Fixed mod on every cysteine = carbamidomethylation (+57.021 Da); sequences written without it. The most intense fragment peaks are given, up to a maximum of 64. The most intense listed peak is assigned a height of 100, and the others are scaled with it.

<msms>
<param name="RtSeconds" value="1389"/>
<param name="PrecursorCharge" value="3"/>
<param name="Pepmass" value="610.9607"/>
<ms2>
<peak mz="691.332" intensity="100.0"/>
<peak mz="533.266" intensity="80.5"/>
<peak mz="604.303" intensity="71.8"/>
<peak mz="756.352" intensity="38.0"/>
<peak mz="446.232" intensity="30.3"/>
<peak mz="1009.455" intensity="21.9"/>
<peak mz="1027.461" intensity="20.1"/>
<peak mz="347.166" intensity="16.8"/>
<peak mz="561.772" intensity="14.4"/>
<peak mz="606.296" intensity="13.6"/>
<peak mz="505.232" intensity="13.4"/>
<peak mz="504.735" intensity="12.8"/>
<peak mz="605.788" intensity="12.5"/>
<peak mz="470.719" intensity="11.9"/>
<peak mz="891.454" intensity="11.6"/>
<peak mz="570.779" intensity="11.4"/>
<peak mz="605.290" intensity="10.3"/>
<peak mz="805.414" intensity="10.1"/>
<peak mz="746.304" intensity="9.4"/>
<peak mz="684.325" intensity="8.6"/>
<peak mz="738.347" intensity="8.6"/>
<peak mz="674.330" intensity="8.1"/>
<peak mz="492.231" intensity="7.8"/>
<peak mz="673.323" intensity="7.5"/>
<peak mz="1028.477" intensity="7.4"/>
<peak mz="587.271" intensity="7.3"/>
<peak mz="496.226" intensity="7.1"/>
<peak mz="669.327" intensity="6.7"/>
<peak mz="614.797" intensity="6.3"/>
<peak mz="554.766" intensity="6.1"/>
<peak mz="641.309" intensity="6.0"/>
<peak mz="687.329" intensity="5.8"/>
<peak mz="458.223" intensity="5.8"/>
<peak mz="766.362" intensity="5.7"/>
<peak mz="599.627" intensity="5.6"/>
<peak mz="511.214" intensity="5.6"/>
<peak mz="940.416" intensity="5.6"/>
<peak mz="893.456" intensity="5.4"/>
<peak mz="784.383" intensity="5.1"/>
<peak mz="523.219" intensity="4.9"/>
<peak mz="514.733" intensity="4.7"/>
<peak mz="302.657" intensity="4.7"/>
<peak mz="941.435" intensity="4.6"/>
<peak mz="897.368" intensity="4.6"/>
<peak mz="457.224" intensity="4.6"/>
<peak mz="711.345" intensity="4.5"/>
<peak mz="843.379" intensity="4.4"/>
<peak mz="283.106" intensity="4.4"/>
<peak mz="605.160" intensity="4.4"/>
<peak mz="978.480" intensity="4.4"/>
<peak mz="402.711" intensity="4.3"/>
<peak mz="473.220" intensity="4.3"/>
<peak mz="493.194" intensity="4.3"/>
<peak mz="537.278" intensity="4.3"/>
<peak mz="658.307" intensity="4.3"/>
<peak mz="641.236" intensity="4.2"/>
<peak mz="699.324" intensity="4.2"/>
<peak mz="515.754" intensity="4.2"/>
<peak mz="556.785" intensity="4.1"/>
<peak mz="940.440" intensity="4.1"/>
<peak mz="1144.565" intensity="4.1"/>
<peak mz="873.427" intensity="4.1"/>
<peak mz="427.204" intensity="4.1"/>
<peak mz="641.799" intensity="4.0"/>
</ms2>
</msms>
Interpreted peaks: -
Peptide call: no reliable match
Neutral mass: 1829.860 Da

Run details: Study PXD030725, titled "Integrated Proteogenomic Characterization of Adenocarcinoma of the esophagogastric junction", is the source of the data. Organism of origin: Homo sapiens. Conditions of this sample: material: esophagogastric junction tissue. The digesting enzyme was trypsin. Run on autoflex.